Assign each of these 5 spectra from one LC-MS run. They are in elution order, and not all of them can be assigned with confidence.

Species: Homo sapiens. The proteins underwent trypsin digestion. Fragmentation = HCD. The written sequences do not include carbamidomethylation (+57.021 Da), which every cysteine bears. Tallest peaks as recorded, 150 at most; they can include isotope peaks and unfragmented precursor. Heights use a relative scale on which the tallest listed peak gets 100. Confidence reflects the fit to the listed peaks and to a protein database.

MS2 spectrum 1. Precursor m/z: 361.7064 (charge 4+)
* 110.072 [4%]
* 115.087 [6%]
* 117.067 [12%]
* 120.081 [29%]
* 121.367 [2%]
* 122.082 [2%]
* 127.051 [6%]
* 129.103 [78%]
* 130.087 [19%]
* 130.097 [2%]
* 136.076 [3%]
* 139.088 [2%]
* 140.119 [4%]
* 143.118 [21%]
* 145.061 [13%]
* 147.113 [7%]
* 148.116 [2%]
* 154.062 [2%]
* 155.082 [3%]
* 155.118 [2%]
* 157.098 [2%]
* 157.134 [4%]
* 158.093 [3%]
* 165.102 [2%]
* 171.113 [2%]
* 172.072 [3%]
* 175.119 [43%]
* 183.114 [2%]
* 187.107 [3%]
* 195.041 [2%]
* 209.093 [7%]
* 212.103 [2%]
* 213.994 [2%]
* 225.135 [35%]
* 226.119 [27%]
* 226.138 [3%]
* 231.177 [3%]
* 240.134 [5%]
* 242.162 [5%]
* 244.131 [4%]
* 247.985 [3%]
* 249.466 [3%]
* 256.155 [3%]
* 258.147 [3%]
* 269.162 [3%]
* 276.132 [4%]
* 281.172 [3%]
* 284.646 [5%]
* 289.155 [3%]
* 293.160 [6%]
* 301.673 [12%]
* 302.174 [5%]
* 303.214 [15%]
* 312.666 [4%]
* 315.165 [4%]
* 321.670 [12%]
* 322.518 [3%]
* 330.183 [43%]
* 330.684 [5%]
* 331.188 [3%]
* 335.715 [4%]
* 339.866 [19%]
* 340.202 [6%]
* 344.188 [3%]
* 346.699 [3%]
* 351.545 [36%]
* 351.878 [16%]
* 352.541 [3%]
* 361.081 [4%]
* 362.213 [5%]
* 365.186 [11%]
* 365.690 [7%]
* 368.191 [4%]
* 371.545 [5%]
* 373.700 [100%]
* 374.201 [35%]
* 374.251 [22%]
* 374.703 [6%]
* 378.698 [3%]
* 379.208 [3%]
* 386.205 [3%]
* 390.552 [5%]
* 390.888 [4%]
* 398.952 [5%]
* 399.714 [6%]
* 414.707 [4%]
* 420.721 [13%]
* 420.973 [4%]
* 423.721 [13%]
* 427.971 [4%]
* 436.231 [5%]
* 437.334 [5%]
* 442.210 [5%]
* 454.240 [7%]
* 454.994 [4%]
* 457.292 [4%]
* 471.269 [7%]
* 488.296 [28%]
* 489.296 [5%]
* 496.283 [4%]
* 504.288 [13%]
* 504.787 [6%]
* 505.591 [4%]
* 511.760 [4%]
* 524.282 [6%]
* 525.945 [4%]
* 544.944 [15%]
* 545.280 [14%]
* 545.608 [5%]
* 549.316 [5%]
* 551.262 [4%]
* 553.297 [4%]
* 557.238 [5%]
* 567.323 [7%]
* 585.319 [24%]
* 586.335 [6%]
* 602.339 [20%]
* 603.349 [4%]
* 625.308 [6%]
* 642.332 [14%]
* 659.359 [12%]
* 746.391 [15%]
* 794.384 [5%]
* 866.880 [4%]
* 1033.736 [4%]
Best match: AKALGSGISGNNAKR
How sure: very strong
Ions assigned: y1 175.119, y2 303.214, y3 374.251, y4 488.296, y5 602.339, y5++ 301.673, y6 659.359, y6++ 330.183, y7 746.391, y7++ 373.700, y7+++ 249.466, y1-NH3 158.093, y4-NH3 471.269, y5-NH3++ 293.160, y6-NH3 642.332, y6-NH3++ 321.670, y7-NH3++ 365.186, b2-NH3 183.114, b7-H2O 567.323, internal-LGS-H2O 240.134, internal-LGS 258.147, internal-LGSG 315.165, y5++ M+1 302.174, y6++ M+1 330.684, y6++ M+2 331.188, y7-NH3++ M+1 365.690, y7++ M+1 374.201, y7++ M+2 374.703, y4 M+1 489.296

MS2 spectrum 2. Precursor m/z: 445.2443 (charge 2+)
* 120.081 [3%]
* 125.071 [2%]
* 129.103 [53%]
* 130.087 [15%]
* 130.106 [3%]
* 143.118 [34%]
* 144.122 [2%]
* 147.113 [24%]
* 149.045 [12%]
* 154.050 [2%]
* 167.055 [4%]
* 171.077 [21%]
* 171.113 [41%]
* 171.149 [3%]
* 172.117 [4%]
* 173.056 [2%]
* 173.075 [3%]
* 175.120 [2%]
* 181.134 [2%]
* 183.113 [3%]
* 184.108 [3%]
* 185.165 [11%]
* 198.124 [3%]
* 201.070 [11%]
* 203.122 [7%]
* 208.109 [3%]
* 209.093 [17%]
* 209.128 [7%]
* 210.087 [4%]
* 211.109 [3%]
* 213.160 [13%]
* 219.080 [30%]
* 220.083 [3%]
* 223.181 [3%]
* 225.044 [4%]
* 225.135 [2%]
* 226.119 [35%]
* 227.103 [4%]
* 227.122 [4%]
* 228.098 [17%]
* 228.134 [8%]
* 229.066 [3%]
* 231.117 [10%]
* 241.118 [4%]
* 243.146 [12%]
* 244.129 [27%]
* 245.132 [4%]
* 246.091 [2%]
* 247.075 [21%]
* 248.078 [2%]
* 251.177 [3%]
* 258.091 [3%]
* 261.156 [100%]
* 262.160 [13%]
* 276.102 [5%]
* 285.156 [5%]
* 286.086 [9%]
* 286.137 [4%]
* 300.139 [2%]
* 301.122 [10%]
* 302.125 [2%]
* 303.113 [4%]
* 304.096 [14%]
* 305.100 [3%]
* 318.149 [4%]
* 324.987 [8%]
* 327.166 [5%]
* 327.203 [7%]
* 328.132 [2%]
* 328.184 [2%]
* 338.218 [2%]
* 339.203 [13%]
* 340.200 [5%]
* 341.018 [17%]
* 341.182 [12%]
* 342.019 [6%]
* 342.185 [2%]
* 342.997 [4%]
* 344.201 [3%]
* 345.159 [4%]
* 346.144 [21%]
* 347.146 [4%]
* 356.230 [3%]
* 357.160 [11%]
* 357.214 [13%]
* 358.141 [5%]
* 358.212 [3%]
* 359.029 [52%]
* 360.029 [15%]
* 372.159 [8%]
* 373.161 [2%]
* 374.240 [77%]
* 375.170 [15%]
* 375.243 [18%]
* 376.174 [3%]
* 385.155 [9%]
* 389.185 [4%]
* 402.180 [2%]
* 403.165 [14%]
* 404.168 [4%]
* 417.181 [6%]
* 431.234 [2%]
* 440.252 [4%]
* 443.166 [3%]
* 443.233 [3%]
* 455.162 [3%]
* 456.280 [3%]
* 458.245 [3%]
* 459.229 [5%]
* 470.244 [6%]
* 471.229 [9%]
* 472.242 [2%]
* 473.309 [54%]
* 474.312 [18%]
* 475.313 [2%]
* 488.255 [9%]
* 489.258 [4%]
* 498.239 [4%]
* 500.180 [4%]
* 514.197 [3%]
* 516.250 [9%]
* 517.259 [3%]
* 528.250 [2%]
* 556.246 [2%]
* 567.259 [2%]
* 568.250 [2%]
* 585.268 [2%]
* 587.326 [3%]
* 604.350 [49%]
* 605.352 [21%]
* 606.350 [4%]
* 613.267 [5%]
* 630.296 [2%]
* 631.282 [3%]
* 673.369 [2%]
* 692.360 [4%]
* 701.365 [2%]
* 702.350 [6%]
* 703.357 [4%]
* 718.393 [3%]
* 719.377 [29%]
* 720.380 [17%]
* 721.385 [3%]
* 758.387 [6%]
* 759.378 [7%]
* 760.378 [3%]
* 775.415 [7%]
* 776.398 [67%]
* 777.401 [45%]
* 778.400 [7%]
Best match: LGN[+0.9840]MVLNK
How sure: very strong
Ions assigned: y1 147.113, y2 261.156, y3 374.240, y4 473.309, y5 604.350, y6 719.377, y7 776.398, b2 171.113, b3 286.137, b4 417.181, b5 516.250, y1-H2O 129.103, y1-NH3 130.087, y2-H2O 243.146, y2-NH3 244.129, y3-H2O 356.230, y3-NH3 357.214, y4-NH3 456.280, y5-NH3 587.326, y6-NH3 702.350, y7-NH3 759.378, b5-H2O 498.239, a2 143.118, a4 389.185, a5 488.255, internal-GN[+0.9840] 173.056, internal-VL-CO 185.165, internal-MV-CO 203.122, internal-VL 213.160, internal-N[+0.9840]M-CO 219.080, internal-LN 228.134, internal-MV 231.117, internal-N[+0.9840]M 247.075, internal-GN[+0.9840]M 304.096, internal-VLN 327.203, internal-MVL 344.201, internal-N[+0.9840]MV 346.144, internal-GN[+0.9840]MV 403.165, internal-MVLN 458.245, internal-N[+0.9840]MVL 459.229, y1-H2O M+1 130.106, a2 M+1 144.122, b2 M+1 172.117, internal-N[+0.9840]M-CO M+1 220.083, y2-NH3 M+1 245.132, internal-N[+0.9840]M M+1 248.078, y2 M+1 262.160, internal-GN[+0.9840]M M+1 305.100, internal-N[+0.9840]MV M+1 347.146, y3 M+1 375.243, internal-GN[+0.9840]MV M+1 404.168, y4 M+1 474.312, y4 M+2 475.313, a5 M+1 489.258, y5 M+1 605.352, y5 M+2 606.350, y6-NH3 M+1 703.357, y6 M+1 720.380, y6 M+2 721.385, y7-NH3 M+1 760.378, y7 M+1 777.401, y7 M+2 778.400

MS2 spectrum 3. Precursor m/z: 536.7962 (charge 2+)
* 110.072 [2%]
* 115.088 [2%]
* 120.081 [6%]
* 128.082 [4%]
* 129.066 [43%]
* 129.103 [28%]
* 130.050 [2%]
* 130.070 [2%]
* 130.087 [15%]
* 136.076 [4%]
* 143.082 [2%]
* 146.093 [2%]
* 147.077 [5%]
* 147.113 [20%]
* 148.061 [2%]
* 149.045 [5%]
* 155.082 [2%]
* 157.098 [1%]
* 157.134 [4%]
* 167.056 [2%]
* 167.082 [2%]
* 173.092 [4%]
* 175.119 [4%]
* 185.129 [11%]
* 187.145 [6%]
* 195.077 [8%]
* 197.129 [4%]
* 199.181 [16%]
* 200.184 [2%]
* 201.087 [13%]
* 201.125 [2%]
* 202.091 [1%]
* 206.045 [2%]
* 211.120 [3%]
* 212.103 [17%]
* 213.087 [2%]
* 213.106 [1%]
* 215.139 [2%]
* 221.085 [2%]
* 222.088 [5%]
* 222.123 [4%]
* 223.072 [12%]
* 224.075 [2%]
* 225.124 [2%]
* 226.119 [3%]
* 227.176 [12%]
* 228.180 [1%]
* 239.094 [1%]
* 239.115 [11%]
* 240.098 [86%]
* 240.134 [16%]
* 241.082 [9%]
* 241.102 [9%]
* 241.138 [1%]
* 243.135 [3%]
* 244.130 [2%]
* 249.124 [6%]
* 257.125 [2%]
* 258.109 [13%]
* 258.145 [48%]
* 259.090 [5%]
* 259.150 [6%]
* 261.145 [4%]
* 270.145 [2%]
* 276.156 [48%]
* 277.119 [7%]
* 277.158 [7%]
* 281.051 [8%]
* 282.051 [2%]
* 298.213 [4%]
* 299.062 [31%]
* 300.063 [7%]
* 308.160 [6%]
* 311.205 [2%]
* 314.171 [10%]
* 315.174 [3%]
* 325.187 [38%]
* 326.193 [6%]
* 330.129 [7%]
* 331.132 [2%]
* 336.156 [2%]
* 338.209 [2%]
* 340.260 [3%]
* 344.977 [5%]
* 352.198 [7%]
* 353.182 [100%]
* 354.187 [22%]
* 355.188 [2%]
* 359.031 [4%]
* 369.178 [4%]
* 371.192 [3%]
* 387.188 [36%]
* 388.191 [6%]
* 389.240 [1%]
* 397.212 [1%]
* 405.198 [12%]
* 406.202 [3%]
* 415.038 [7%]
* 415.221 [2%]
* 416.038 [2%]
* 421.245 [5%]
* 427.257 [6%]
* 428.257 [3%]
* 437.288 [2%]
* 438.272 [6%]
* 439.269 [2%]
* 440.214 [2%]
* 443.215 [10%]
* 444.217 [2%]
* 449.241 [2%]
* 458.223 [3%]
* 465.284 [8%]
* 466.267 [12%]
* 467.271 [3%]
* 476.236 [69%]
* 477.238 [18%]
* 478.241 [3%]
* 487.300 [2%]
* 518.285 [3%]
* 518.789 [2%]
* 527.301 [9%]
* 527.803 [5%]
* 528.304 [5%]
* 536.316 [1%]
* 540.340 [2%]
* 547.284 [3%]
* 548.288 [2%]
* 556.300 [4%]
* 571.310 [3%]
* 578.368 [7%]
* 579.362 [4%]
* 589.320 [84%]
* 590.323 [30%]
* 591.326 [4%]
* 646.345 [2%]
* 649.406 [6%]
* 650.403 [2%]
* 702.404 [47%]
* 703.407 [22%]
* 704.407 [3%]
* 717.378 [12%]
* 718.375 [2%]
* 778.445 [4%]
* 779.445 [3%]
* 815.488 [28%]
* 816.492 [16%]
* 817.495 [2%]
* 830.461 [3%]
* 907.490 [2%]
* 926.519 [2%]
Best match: Q[+0.9840]QLLLAEEK
How sure: weak
Not ruled out: QQLLLAEEK as its M+1 isotope [very weak]; QQ[+0.9840]LLLAEEK [very weak]
Ions assigned, taking the likeliest candidate: y1 147.113, y2 276.156, y3 405.198, y4 476.236, y5 589.320, y6 702.404, y7 815.488, b2 258.109, b3 371.192, y1-H2O 129.103, y1-NH3 130.087, y2-H2O 258.145, y3-H2O 387.188, y4-H2O 458.223, y5-H2O 571.310, y8-NH3 926.519, b2-H2O 240.098, b2-NH3 241.082, b3-H2O 353.182, b4-H2O 466.267, internal-LA-CO 157.134, internal-AE-CO 173.092, internal-LA 185.129, internal-LL-CO 199.181, internal-AE 201.087, internal-LL 227.176, internal-LLA 298.213, internal-LAE 314.171, internal-AEE 330.129, internal-LLL 340.260, internal-LLAE 427.257, internal-LAEE 443.215, internal-LL-CO M+1 200.184, internal-AE M+1 202.091, internal-LL M+1 228.180, b2-H2O M+1 241.102, y2-H2O M+1 259.150, y2 M+1 277.158, internal-LAE M+1 315.174, internal-AEE M+1 331.132, b3-H2O M+1 354.187, b3-H2O M+2 355.188, y3-H2O M+1 388.191, y3 M+1 406.202, internal-LLAE M+1 428.257, internal-LAEE M+1 444.217, b4-H2O M+1 467.271, y4 M+1 477.238, y4 M+2 478.241, y5 M+1 590.323, y5 M+2 591.326, y6 M+1 703.407, y6 M+2 704.407, y7 M+1 816.492, y7 M+2 817.495

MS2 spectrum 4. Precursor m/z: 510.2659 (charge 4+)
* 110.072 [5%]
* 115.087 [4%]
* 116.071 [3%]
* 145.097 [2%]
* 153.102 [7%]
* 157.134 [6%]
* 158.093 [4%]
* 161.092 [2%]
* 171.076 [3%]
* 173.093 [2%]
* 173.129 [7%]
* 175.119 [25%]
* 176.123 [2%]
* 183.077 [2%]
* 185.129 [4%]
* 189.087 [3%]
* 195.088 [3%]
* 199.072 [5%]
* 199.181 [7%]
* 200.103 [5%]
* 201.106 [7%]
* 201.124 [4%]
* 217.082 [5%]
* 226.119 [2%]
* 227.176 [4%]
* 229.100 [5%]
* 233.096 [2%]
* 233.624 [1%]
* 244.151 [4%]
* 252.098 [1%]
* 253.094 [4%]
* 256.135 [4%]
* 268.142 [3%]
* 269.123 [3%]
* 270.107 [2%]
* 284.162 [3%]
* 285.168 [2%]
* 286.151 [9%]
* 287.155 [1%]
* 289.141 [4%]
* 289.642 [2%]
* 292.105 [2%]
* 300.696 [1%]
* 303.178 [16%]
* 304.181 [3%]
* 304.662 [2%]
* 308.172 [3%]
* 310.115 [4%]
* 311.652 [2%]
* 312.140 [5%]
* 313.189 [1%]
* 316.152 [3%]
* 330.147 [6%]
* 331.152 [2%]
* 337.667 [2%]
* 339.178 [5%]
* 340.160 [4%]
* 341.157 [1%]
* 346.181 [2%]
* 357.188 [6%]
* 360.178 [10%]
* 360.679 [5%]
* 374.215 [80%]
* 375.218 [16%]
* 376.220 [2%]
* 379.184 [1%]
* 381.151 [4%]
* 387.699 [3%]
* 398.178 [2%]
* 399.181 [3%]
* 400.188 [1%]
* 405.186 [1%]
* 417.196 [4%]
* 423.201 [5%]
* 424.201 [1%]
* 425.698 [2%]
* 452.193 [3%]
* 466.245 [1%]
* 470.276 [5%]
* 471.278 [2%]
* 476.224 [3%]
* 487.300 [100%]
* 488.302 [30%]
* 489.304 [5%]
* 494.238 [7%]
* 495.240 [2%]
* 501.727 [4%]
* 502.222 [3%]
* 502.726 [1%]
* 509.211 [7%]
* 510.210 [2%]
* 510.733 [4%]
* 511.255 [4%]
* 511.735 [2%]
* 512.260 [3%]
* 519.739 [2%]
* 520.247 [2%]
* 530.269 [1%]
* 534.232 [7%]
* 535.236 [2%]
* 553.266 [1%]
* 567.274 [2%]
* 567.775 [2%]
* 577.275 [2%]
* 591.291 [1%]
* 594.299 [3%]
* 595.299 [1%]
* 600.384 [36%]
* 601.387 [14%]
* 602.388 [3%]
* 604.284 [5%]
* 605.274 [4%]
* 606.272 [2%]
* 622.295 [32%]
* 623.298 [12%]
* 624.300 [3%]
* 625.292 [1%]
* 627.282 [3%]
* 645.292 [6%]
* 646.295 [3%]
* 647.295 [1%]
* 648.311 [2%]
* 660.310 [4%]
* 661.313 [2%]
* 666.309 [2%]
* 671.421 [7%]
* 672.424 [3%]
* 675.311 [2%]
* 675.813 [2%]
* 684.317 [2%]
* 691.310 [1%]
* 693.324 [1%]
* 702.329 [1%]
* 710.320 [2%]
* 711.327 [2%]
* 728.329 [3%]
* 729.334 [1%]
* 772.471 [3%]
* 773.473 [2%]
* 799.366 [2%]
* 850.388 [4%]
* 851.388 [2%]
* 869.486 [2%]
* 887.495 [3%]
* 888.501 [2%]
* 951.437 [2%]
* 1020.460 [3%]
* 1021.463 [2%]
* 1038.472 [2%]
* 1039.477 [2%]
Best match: LGHDAQPMTSLDTAILAQR
How sure: very strong
Ions assigned: y1 175.119, y2 303.178, y3 374.215, y4 487.300, y4++ 244.151, y5 600.384, y5++ 300.696, y6 671.421, y7 772.471, y8 887.495, b3 308.172, b4 423.201, b5 494.238, b6 622.295, b6++ 311.652, b7++ 360.178, b8 850.388, b8++ 425.698, b9 951.437, b9++ 476.224, b10 1038.472, b10++ 519.739, b13++ 684.317, y1-NH3 158.093, y2-H2O 285.168, y2-NH3 286.151, y3-NH3 357.188, y4-NH3 470.276, y8-H2O 869.486, b2-H2O 153.102, b4-H2O 405.186, b6-H2O 604.284, b6-NH3 605.274, b10-H2O 1020.460, b11-H2O++ 567.274, b13-H2O++ 675.311, b14-NH3++ 711.327, a5 466.245, a6 594.299, internal-TA-CO 145.097, internal-AI-CO 157.134, internal-TS-CO 161.092, internal-TS-H2O 171.076, internal-TA 173.093, internal-SL-CO 173.129, internal-AI 185.129, internal-TS 189.087, internal-GH 195.088, internal-DT-H2O 199.072, internal-IL-CO 199.181, internal-AQ 200.103, internal-PM-CO 201.106, internal-SL 201.124, internal-DT 217.082, internal-QP 226.119, internal-IL 227.176, internal-PM 229.100, internal-MT 233.096, internal-HD 253.094, internal-GHD 310.115, internal-PMT-H2O 312.140, internal-LAQ 313.189, internal-SLD 316.152, internal-PMT 330.147, internal-GHDA 381.151, internal-TSLD 417.196, internal-HDAQ 452.193, internal-PMTSL 530.269, internal-PMTSLD 645.292, immonium H 110.072, y1 M+1 176.123, y2-NH3 M+1 287.155, y2 M+1 304.181, internal-PMT M+1 331.152, b7++ M+1 360.679, y3 M+1 375.218, y3 M+2 376.220, b4 M+1 424.201, y4-NH3 M+1 471.278, y4 M+1 488.302, y4 M+2 489.304, b5 M+1 495.240, b11-H2O++ M+1 567.775, a6 M+1 595.299, y5 M+1 601.387, y5 M+2 602.388, b6-NH3 M+1 606.272, b6 M+1 623.298, b6 M+2 624.300, internal-PMTSLD M+1 646.295, internal-PMTSLD M+2 647.295, y6 M+1 672.424, b13-H2O++ M+1 675.813, y7 M+1 773.473, b8 M+1 851.388, y8 M+1 888.501, b10-H2O M+1 1021.463, b10 M+1 1039.477

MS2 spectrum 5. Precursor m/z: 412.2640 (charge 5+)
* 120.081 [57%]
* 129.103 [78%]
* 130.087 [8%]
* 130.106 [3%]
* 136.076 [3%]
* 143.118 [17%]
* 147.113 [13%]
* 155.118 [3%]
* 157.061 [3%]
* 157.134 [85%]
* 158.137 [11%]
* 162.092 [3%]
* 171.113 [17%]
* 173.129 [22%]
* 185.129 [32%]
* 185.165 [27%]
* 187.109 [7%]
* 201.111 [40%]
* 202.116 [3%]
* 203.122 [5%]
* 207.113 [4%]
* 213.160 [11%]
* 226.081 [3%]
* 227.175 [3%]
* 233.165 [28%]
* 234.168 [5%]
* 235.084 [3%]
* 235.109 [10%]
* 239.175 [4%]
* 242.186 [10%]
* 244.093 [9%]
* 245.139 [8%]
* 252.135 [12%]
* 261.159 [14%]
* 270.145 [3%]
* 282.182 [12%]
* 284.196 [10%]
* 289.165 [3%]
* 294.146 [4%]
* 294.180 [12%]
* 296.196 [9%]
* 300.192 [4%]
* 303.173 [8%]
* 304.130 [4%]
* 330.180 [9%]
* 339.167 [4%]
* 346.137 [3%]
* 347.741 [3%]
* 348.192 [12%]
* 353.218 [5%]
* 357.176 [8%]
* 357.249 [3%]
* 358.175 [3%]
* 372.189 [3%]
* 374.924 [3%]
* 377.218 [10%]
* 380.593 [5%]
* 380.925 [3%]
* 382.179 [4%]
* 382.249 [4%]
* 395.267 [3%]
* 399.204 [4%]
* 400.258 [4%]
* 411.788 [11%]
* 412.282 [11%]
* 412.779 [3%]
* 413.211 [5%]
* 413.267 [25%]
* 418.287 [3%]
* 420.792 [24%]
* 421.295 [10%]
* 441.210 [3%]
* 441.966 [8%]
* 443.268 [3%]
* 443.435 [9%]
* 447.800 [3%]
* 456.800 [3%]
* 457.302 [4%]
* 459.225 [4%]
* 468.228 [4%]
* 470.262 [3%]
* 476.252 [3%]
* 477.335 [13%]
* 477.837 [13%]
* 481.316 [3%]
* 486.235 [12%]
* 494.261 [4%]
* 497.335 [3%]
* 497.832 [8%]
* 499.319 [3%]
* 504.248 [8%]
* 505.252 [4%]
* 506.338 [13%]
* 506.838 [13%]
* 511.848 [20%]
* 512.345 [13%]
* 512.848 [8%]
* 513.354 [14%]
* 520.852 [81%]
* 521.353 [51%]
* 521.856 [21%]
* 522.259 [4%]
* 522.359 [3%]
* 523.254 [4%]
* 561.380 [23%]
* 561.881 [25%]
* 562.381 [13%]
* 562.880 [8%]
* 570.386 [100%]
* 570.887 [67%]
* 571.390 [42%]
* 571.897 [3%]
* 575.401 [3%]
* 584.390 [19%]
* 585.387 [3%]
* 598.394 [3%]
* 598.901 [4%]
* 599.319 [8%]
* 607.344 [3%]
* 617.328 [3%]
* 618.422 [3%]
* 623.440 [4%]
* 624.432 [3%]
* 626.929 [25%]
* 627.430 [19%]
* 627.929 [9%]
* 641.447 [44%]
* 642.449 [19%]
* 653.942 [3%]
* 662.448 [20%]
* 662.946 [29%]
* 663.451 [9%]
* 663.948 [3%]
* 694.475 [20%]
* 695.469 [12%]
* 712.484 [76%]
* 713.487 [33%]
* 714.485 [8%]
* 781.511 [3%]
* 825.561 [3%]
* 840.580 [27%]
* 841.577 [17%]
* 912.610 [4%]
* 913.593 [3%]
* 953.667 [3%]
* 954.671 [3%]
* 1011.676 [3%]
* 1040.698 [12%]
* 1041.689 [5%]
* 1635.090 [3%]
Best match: LFSSSLVAIVSLKAPRKLK
How sure: very strong
Ions assigned: y1 147.113, y5 641.447, y6 712.484, y7 840.580, y7++ 420.792, y8 953.667, y8++ 477.335, y9 1040.698, y9++ 520.852, y10++ 570.386, y10+++ 380.593, y11++ 626.929, y11+++ 418.287, y12++ 662.448, y12+++ 441.966, b2 261.159, b3 348.192, b5 522.259, y1-H2O 129.103, y1-NH3 130.087, y2-H2O 242.186, y9-H2O++ 511.848, y10-H2O++ 561.380, b3-H2O 330.180, b5-H2O 504.248, b6-H2O 617.328, a2 233.165, a5 494.261, internal-VA-CO 143.118, internal-AI-CO 157.134, internal-VA 171.113, internal-AI 185.129, internal-LV-CO 185.165, internal-VS 187.109, internal-FS-CO 207.113, internal-LV 213.160, internal-FS 235.109, internal-SLV-H2O 282.182, internal-LVA 284.196, internal-SLV 300.192, internal-SLKA 400.258, immonium F 120.081, y1-H2O M+1 130.106, internal-AI-CO M+1 158.137, a2 M+1 234.168, y10+++ M+1 380.925, y7++ M+1 421.295, y8++ M+1 477.837, b5-H2O M+1 505.252, y9-H2O++ M+1 512.345, y9-H2O++ M+2 512.848, y9++ M+1 521.353, y9++ M+2 521.856, y9++ M+3 522.359, y10-H2O++ M+1 561.881, y10-H2O++ M+2 562.381, y10-H2O++ M+3 562.880, y10++ M+1 570.887, y10++ M+2 571.390, y10++ M+3 571.897, y11++ M+1 627.430, y11++ M+2 627.929, y5 M+1 642.449, y12++ M+1 662.946, y12++ M+2 663.451, y12++ M+3 663.948, y6 M+1 713.487, y6 M+2 714.485, y7 M+1 841.577, y8 M+1 954.671